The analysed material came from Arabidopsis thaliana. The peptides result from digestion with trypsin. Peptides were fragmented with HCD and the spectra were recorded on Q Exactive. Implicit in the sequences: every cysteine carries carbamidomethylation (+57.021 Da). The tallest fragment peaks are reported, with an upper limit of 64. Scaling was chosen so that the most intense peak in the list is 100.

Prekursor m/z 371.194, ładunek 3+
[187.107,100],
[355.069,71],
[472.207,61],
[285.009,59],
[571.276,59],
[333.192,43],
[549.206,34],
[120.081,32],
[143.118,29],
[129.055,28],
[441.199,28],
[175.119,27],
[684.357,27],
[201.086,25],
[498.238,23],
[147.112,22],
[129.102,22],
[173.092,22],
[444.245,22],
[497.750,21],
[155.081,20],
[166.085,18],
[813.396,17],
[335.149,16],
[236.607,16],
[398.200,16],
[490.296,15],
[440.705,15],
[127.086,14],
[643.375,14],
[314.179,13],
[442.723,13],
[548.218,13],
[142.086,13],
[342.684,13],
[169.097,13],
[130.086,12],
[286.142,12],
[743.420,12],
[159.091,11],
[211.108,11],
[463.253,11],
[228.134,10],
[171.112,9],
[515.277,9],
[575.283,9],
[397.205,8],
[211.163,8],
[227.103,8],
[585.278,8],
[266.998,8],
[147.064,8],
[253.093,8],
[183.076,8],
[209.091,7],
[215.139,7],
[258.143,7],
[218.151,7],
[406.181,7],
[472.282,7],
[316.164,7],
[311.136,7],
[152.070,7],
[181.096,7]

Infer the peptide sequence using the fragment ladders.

With m/z 371.194 and charge 3+, the precursor has a neutral mass of 1110.560 Da.

In the y series, reading runs from the C-terminus and begins at water plus a proton (19.018):
y1 175.119: +156.101 = R
y2 335.149: +160.030 = C(+57.02)
y3 472.207: +137.058 = H
y4 571.276: +99.069 = V
y5 684.357: +113.081 = L/I
y6 813.396: +129.039 = E
From the last y ion to the intact peptide (MH+): 298.17 = an unresolved gap

These steps get as far as (298.17 Da)ELVHCR, leaving the gaps open. L stands for leucine or isoleucine, which have the same mass.

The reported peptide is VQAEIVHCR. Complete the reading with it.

The gap of 298.17 is VQA, calculated 298.164.
Calculated mass 1110.560 Da; observed 1110.560 Da.

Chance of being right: 99%
Fragment annotation: 175.12 y_1, 335.15 y_2, 472.21 y_3, 236.61 y_3++, 571.28 y_4, 286.14 y_4++, 684.36 y_5, 342.68 y_5++, 813.40 y_6, 442.72 y_7++, 228.13 b_2, 398.20 y_6-H2O++, 497.75 y_8-H2O++, 498.24 y_8-NH3++, 211.11 b_2-NH3